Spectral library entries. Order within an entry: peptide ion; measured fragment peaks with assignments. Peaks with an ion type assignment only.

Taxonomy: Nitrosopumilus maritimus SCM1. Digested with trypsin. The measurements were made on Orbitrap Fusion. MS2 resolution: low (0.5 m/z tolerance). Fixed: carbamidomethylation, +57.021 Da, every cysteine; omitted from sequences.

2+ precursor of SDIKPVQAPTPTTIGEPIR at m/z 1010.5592
(175.04, 148) [y1 or a2]
(316.19, 76) [b3]
(385.32, 112) [y3]
(444.29, 87) [b4]
(513.28, 108) [a5]
(541.37, 118) [b5]
(623.34, 92) [b6-NH3]
(640.38, 111) [b6]
(768.43, 139) [b7]
(788.95, 180) [y15^2]
(839.52, 148) [b8]
(853.01, 171) [y16^2]
(909.58, 433) [y17^2]
(923.56, 319) [b18^2]
(983.60, 91) [y9]
(984.55, 70) [y9 M+1]
(1163.74, 69) [y11-H2O]
(1181.73, 711) [y11]
(1182.72, 240) [y11 M+1]
(1252.81, 444) [y12]
(1253.79, 134) [y12 M+1]
(1380.85, 194) [y13]
(1381.79, 69) [y13 M+1]
(1489.80, 121) [b15-NH3]
(1576.87, 999) [y15]
(1618.81, 111) [b16-NH3]
Confidence: confident

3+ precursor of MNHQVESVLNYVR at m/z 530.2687
(136.11, 465) [imm. Y]
(175.08, 160) [y1]
(246.22, 124) [b2]
(274.22, 141) [y2]
(383.25, 125) [b3]
(437.25, 272) [y3]
(551.39, 873) [y4]
(552.35, 389) [y4 M+1]
(664.43, 999) [y5]
(665.40, 279) [y5 M+1]
(739.41, 198) [b6]
(740.36, 118) [b6 M+1]
(826.35, 224) [b7]
(850.54, 232) [y7]
(925.47, 157) [b8]
Confidence: confident

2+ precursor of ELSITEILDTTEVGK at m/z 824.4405
(147.10, 57) [y1]
(204.19, 212) [y2]
(215.14, 367) [a2]
(225.10, 72) [b2-H2O]
(243.18, 95) [b2]
(302.14, 78) [a3]
(303.21, 130) [y3]
(312.19, 417) [b3-H2O]
(330.19, 242) [b3]
(425.28, 181) [b4-H2O]
(432.32, 104) [y4]
(443.35, 47) [b4]
(526.31, 214) [b5-H2O]
(533.28, 58) [y5]
(544.28, 83) [b5]
(634.37, 200) [y6]
(655.36, 253) [b6-H2O]
(673.38, 76) [b6]
(749.38, 361) [y7]
(750.45, 142) [y7 M+1]
(768.52, 110) [b7-H2O]
(786.39, 52) [b7]
(862.49, 755) [y8]
(863.48, 247) [y8 M+1]
(975.60, 457) [y9]
(976.60, 113) [y9 M+1]
(1104.61, 519) [y10]
(1105.67, 175) [y10 M+1]
(1187.71, 48) [y11-H2O]
(1205.66, 999) [y11]
(1318.77, 80) [y12]
(1405.78, 268) [y13]
(1406.79, 182) [y13 M+1]
Confidence: confident

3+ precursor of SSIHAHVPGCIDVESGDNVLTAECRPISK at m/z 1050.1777
(147.07, 276) [y1 or a2]
(330.21, 203) [y3-NH3]
(425.24, 253) [b4]
(496.31, 322) [b5]
(600.43, 145) [y5]
(633.43, 281) [b6]
(637.84, 139) [b12^2 or y11^2]
(687.39, 200) [b13^2]
(732.46, 585) [b7]
(733.35, 315) [b7 M+1]
(760.54, 156) [y6]
(881.37, 150) [b17^2]
(954.86, 238) [y26^3]
(960.57, 345) [y8]
(988.03, 197) [b19^2]
(1061.58, 376) [y9]
(1062.54, 288) [y9 M+1]
(1095.01, 284) [b21^2]
(1174.72, 457) [y10]
(1175.65, 144) [y10 M+1]
(1209.12, 999) [y22^2]
(1502.84, 145) [y13 or b14]
(1646.86, 153) [y15 or b16]
Confidence: confident

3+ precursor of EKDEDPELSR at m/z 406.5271
(158.20, 89) [y1-NH3]
(175.21, 278) [y1]
(240.26, 202) [b2-H2O]
(245.24, 225) [y2-NH3]
(258.23, 37) [b2]
(262.24, 328) [y2]
(292.27, 192) [y5-H2O^2]
(301.27, 246) [y5^2]
(355.27, 201) [b3-H2O]
(373.29, 75) [b3]
(375.36, 999) [y3]
(376.32, 208) [y3 M+1]
(484.29, 225) [b4-H2O]
(486.34, 416) [y4-H2O]
(502.32, 78) [b4]
(504.38, 480) [y4]
(505.39, 125) [y4 M+1]
(599.31, 324) [b5-H2O]
(600.32, 90) [b5-H2O M+1]
(601.38, 257) [y5]
(602.37, 85) [y5 M+1]
(617.31, 193) [b5]
(618.27, 62) [b5 M+1]
(698.45, 109) [y6-H2O]
Confidence: confident